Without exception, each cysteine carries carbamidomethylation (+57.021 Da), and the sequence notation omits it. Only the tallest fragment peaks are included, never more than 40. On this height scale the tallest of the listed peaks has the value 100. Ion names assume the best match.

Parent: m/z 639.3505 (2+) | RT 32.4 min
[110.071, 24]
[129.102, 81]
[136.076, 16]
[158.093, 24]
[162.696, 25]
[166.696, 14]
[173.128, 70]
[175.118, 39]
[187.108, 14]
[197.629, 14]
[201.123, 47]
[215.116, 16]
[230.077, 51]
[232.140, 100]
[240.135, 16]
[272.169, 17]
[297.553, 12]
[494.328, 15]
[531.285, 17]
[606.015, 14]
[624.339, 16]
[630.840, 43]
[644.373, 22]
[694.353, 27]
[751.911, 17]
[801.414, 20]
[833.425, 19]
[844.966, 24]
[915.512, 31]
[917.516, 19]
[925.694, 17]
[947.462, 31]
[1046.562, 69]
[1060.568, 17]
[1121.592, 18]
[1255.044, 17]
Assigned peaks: 136.076: Y immonium, 158.093: y(1)-NH3, 173.128: a(2), 175.118: y(1), 201.123: b(2), 215.116: y(2)-NH3, 232.140: y(2), 531.285: y(5), 630.840: parent-NH3++, 694.353: y(6), 801.414: b(7)-NH3, 833.425: y(7)-NH3, 917.516: b(8), 947.462: y(8)-NH3, 1046.562: b(9), 1060.568: y(9)-NH3
Putative IDs:
1) SLLNRYAVEGR - 99%
Mods: none; Monoisotopic mass: 1276.6888 Da; Precursor error: -1.8 ppm; Bond coverage: 6 of 10; Organism: Homo sapiens; Neutral mass: 1276.686 Da

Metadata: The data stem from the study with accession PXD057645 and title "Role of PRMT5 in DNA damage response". The biological source of the sample is Homo sapiens. The study examines PRMT5, a symmetric arginine dimethyltransferase, and its interacting nuclear and mitochondrial proteins in human cells, and evaluates arginine methylation of these partners. Conditions of this sample: treatment: untreated. Peptides were generated by digestion with trypsin. The instrument in this experiment was Orbitrap Exploris 240; ions were fragmented by HCD.